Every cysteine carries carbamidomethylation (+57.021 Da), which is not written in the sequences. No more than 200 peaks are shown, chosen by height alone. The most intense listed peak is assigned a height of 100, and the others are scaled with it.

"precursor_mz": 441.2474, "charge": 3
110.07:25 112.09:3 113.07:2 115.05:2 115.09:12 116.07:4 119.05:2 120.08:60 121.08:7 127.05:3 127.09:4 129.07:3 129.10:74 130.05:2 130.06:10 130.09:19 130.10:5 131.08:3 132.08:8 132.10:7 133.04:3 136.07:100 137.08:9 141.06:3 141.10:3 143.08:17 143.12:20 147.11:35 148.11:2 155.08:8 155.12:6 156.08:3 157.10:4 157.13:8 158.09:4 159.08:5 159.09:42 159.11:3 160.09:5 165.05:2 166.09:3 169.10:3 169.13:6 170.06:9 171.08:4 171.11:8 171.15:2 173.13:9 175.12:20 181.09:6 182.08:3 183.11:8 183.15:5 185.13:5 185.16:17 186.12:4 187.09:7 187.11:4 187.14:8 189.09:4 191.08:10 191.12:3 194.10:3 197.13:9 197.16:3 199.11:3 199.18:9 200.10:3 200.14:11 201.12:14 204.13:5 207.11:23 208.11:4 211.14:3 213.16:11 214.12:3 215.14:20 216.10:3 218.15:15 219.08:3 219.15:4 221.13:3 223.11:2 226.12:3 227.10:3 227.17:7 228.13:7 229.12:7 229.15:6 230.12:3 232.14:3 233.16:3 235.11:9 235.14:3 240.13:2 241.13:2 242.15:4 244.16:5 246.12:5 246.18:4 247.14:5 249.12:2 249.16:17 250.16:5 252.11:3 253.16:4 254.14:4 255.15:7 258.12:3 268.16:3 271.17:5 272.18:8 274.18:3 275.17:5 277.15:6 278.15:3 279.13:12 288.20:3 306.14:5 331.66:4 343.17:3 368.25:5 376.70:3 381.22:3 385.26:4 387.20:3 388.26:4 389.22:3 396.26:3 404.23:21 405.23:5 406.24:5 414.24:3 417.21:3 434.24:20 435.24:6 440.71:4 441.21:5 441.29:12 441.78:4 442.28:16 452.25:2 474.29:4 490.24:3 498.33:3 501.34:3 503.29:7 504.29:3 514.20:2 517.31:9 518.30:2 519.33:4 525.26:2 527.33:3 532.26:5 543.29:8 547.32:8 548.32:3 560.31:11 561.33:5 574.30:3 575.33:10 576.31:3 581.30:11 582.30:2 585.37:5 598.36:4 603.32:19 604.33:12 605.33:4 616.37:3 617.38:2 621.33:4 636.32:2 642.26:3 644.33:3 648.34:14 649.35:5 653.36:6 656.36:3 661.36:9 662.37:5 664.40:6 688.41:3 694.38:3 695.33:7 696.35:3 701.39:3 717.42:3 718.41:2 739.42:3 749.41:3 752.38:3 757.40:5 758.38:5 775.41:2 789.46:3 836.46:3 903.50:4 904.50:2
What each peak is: [(147.11, "y(1)"), (218.15, "y(2)"), (404.23, "y(3)"), (503.29, "y(4)"), (560.31, "y(5)"), (775.41, "y(7)"), (200.14, "b(2)"), (271.17, "b(3)"), (434.24, "b(4)"), (547.32, "b(5)"), (661.36, "b(6)"), (129.10, "y(1)-H2O"), (130.09, "y(1)-NH3"), (201.12, "y(2)-NH3"), (387.20, "y(3)-NH3"), (194.10, "y(3)-NH3 2+"), (543.29, "y(5)-NH3"), (757.40, "y(7)-H2O"), (758.38, "y(7)-NH3"), (183.11, "b(2)-NH3"), (253.16, "b(3)-H2O"), (254.14, "b(3)-NH3"), (127.09, "b(3)-H2O 2+"), (417.21, "b(4)-NH3"), (644.33, "b(6)-NH3"), (406.24, "a(4)"), (519.33, "a(5)"), (306.14, "internal AAY"), (136.07, "immonium Y"), (159.09, "immonium W"), (137.08, "immonium Y isotope"), (148.11, "y(1) isotope"), (160.09, "immonium W isotope"), (219.15, "y(2) isotope"), (405.23, "y(3) isotope"), (435.24, "b(4) isotope"), (662.37, "b(6) isotope")]
Candidates, best first:
1. KAAYLNTGVWAK | 0.99
Modified residues: none | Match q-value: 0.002 | Precursor neutral mass: 1320.720 Da | Order not shown by the fragments: K1-A2

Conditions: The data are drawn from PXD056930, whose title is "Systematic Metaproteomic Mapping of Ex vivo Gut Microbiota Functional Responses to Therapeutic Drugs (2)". Recorded for this sample: organism: human gut metagenome; material: feces (ex vivo cultured gut microbiota). Digestion protease: trypsin. The mass spectrometer used was Orbitrap Exploris 480, with HCD as the fragmentation method.